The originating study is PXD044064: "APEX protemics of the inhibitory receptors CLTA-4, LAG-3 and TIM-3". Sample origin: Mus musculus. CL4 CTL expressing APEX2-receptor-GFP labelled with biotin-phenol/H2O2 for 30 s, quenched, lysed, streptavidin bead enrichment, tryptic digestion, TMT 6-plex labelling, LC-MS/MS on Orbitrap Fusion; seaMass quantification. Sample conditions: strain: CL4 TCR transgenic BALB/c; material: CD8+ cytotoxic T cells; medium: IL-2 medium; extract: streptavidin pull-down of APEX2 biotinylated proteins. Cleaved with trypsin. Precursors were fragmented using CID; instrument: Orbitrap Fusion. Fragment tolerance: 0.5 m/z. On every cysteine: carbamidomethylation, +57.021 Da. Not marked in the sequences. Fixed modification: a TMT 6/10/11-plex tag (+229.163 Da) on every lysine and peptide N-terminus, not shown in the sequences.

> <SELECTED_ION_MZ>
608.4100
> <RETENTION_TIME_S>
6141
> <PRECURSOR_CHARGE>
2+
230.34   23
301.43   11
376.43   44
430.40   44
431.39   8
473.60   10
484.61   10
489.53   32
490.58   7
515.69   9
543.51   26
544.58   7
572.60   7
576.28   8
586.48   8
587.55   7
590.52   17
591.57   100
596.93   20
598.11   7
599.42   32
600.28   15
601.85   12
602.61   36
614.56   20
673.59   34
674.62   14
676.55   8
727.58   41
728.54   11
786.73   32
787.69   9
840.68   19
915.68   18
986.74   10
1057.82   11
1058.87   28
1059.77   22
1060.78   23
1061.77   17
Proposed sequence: ALEALLK
Est. probability: 0.85
Close rivals: AELALLK 0.05
PTMs: only the fixed ones | Elemental formula: C51[13C]8H104N10[15N]2O14 | Calculated mass: 1214.8004 Da | Mass error: +4.1 ppm | Share of listed intensity explained: 44% | Cleavages seen: 5 of 6 | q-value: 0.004 | Protein: ATP-dependent RNA helicase DDX55 (Ddx55, Q6ZPL9) | Protein positions: 286-292 | Taxon: Mus musculus | Precursor neutral mass: 1214.805 Da | Order not shown by the fragments: L2-E3
Fragment annotation, taking the likeliest candidate: 376.43 = y1; 489.53 = y2; 602.61 = y3; 673.59 = y4; 915.68 = y6; 301.43 = b1; 543.51 = b3; 614.56 = b4; 727.58 = b5; 840.68 = b6; 586.48 = a4; 599.42 = p-H2O^2; 490.58 = y2 isotope; 544.58 = b3 isotope; 674.62 = y4 isotope; 728.54 = b5 isotope